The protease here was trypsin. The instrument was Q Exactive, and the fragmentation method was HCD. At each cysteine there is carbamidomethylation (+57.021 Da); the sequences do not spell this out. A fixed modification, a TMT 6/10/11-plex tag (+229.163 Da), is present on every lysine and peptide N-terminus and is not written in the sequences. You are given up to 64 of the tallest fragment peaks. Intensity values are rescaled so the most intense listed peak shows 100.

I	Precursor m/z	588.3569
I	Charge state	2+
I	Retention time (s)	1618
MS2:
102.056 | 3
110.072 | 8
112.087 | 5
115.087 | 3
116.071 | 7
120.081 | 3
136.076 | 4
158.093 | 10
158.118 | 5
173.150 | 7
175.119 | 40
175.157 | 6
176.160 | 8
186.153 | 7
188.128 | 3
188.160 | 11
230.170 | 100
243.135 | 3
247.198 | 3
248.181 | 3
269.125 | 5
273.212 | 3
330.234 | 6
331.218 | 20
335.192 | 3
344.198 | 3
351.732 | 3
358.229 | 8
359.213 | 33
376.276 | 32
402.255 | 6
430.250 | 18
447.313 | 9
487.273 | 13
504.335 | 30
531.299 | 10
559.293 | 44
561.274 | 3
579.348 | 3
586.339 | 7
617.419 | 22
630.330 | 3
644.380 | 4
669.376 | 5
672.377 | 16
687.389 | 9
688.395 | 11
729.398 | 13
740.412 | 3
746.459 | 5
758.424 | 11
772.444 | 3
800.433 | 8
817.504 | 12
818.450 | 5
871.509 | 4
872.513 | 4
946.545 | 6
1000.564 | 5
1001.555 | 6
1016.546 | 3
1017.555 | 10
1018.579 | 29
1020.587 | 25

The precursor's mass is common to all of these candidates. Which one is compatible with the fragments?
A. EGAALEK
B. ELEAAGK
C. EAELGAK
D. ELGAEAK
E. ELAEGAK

C
Matched b and y ions: 5 for A, 6 for B, 12 for C, 6 for D and 8 for E.

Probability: 0.99
Fragment annotation: {"230.170": "intact tag", "559.293": "b3", "359.213": "b1", "376.276": "y1", "504.335": "y3", "617.419": "y4", "331.218": "a1", "430.250": "b2", "672.377": "b4", "729.398": "b5", "817.504": "y6", "531.299": "a3", "447.313": "y2", "800.433": "b6", "402.255": "a2", "746.459": "y5", "644.380": "a4", "102.056": "E immonium", "579.348": "precursor-H2O(2+)", "772.444": "a6"}